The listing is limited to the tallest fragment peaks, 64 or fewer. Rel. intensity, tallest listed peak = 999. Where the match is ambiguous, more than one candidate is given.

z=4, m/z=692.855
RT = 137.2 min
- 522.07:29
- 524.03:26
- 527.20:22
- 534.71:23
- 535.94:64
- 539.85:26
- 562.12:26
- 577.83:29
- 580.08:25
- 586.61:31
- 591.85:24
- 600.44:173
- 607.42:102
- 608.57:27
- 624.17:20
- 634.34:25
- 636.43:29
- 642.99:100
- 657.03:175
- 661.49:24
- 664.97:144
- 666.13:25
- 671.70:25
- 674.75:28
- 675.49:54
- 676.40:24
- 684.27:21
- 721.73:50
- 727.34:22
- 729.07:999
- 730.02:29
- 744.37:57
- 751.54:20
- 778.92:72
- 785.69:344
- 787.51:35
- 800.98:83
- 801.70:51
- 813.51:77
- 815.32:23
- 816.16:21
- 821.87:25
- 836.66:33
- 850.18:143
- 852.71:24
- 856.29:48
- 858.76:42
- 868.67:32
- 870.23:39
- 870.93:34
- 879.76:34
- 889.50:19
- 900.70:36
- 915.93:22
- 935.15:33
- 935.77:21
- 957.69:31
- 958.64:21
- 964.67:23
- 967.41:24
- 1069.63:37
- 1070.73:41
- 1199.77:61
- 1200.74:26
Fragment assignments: y5 = 607.42, y7 +TK = 836.66, y11^2 = 664.97, y13^2 +GA = 729.07, y14^2 +L = 785.69, y15^2 +E = 850.18, y17^2 +GL = 935.15, b7 = 787.51, b9 +LG = 957.69, b10 +L = 1070.73, b11 +E = 1199.77, b11^2 = 600.44, b12^2 +L = 657.03, y5 13C = 608.57, b9 13C = 958.64, b11 13C = 1200.74
Best candidate: DSEIDKVLGLELGADDYVTKPFSTR
Confidence: 0.99
Next best: none in contention
PTMs: none; Formula: C122H194N30O43; Share of listed intensity explained: 59%; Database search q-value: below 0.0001; Protein: Transcriptional regulatory protein WalR (walR, A6QD57); Organism: Staphylococcus aureus; Order not shown by the fragments: D1-V7, G13-A14, D15-V18, T19-K20, P21-R25

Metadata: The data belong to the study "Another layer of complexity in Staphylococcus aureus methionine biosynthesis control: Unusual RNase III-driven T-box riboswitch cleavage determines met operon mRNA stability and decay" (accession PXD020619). Sampled organism(s): Staphylococcus aureus subsp. aureus str. Newman. The proteins had been digested by trypsin. Fragmentation by CID. Fragment tolerance: 0.5 m/z.